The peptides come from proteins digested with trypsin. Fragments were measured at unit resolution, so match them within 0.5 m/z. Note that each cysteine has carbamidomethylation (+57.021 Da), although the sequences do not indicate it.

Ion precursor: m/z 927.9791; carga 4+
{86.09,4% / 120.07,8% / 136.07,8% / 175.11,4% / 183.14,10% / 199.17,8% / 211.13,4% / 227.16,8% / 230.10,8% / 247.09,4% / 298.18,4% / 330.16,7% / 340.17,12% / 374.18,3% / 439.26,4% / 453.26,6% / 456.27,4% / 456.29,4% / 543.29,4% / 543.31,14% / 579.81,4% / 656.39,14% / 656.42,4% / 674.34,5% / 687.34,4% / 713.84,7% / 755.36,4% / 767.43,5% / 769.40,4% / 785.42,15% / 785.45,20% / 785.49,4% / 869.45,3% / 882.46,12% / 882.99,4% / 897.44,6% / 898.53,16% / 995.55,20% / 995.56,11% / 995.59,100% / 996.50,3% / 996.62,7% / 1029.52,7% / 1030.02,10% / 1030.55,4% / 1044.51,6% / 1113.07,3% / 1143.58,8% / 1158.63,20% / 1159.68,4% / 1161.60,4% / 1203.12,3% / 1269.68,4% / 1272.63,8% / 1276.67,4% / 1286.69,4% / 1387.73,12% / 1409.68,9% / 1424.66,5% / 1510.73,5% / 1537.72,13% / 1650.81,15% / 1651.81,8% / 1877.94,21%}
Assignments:
* 175.11 = y(1)
* 456.29 = y(4)
* 543.31 = y(5)
* 656.39 = y(6)
* 785.45 = y(7)
* 898.53 = y(8)
* 995.59 = y(9)
* 1158.63 = y(10)
* 579.81 = y(10) 2+
* 1286.69 = y(11)
* 1387.73 = y(12)
* 227.16 = b(2)
* 298.18 = b(3)
* 897.44 = b(8)
* 1044.51 = b(9)
* 1143.58 = b(10)
* 1272.63 = b(11)
* 1409.68 = b(12)
* 1537.72 = b(13)
* 769.40 = b(13) 2+
* 1650.81 = b(14)
* 882.46 = b(15) 2+
* 1877.94 = b(16)
* 439.26 = y(4)-NH3
* 767.43 = y(7)-H2O
* 1269.68 = y(11)-NH3
* 1203.12 = b(21)-H2O 2+
* 199.17 = a(2)
* 869.45 = a(8)
* 120.07 = imm. F
* 136.07 = imm. Y
* 996.50 = y(9) M+1
* 1159.68 = y(10) M+1
* 1651.81 = b(14) M+1
Best match: LLAEAFDHFVEHQLINPTFVTQYPIEISPLAR, probability 85%
Modifications: none
Formula: C174H262N42O48
Calculated monoisotopic mass: 3707.9352 Da
Mass error: -12.9 ppm
Bonds covered: 21 of 31
Measured neutral mass: 3707.887 Da
Order not shown by the fragments: E4-H8, P17-V20, P29-A31